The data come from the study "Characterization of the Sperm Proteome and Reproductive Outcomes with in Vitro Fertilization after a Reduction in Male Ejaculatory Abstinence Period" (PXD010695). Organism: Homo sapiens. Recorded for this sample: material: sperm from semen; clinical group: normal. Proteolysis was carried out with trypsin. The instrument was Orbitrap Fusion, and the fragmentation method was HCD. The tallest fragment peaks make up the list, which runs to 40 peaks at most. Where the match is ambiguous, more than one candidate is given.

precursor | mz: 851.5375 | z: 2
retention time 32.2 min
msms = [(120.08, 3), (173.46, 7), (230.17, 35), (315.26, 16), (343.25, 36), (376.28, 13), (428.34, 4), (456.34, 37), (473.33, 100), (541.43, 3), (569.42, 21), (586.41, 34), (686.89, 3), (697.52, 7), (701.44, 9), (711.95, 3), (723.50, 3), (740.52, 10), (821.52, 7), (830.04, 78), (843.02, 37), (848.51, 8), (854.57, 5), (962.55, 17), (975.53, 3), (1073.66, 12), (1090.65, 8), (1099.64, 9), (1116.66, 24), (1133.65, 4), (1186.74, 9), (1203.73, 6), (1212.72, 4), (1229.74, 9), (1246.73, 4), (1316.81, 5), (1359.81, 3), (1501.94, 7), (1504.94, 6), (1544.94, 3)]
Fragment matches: y1 376.28; y3 586.41; y4 701.44; y5 848.51; y8 1246.73; y9 1359.81; b1 343.25; b2 456.34; b5 854.57; b7 1116.66; b7-NH3 1099.64; a1 315.26; a2 428.34; precursor-NH3^2+ 843.02; Imm-F 120.08; whole tag 230.17
First choice: [TMT6plex]-IIREIFDPIK[TMT6plex]
Certainty: likely, 70%
Observed mass: 1701.060 Da